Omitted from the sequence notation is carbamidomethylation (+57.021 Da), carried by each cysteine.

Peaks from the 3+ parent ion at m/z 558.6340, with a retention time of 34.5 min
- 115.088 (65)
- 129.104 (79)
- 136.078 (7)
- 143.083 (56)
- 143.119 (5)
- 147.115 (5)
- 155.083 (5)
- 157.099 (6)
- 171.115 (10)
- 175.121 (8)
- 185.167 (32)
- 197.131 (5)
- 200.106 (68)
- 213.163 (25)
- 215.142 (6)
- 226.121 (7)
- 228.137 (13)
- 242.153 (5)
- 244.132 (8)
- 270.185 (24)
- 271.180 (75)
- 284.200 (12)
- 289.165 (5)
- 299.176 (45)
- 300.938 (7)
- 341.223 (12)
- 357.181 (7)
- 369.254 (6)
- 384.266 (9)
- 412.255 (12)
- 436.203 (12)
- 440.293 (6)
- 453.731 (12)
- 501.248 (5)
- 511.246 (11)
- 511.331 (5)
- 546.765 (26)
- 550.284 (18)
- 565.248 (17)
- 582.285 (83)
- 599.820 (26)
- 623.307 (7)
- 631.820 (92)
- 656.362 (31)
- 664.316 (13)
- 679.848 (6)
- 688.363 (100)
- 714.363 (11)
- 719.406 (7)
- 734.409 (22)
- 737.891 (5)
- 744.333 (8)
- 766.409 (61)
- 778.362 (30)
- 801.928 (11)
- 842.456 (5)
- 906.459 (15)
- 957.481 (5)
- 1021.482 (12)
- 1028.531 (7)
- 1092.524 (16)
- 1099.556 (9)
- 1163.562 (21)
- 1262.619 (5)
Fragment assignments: 175.12 = y1 +R; 289.17 = y2 +N; 436.20 = y3 +M[Oxidation]; 565.25 = y4 +E; 664.32 = y5 +V; 778.36 = y6 +N; 906.46 = y7 +K; 453.73 = y7^2; 1021.48 = y8 +D; 511.25 = y8^2; 1092.52 = y9 +A; 546.77 = y9^2; 1163.56 = y10 +A; 582.29 = y10^2; 631.82 = y11^2 +V; 688.36 = y12^2 +I; 737.89 = y13^2 +V; 766.41 = y14^2 +G; 801.93 = y15^2 +A; 143.08 = b2 +AA; 200.11 = b3 +G; 299.18 = b4 +V; 511.33 = b6 +IV; 501.25 = y4-64; 714.36 = y6-64; 842.46 = y7-64; 957.48 = y8-64; 1028.53 = y9-64; 550.28 = y10-64^2; 599.82 = y11-64^2; 623.31 = y11-17^2; 656.36 = y12-64^2; 679.85 = y12-17^2; 734.41 = y14-64^2; 115.09 = a2; 271.18 = a4; 129.10 = GV-28 internal; 143.12 = VA-28 internal; 157.10 = GV internal; 171.12 = VA internal; 185.17 = VI-28 internal; 213.16 = VI internal; 228.14 = AGV internal; 242.15 = VAA internal; 244.13 = DK internal; 270.19 = GVI internal; 284.20 = IVA internal; 341.22 = AGVI internal; 357.18 = VAAD internal; 369.25 = GVIV internal
ID: AAGVIVAADKNVEM[Oxidation]NR
Posterior probability: 99%
Close rivals: none found
PTMs: oxidation on M14
Molecular formula: C69H120N22O24S
Calculated monoisotopic mass: 1672.8567 Da
Precursor mass error: +14.0 ppm
Matched intensity: 93%
Organism: Carnobacterium maltaromaticum
Order not shown by the fragments: none

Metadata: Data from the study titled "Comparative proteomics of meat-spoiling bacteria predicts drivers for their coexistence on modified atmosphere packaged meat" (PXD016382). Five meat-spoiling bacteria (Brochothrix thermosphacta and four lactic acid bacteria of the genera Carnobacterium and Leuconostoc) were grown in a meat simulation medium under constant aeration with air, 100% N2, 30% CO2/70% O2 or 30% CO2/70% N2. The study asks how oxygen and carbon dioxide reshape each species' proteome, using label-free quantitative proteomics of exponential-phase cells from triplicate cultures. Sample conditions: material: bacterial cells; medium: meat simulation medium; time: exponential growth phase. Digestion enzyme: trypsin. Instrument = Q Exactive HF-X; fragmentation = HCD.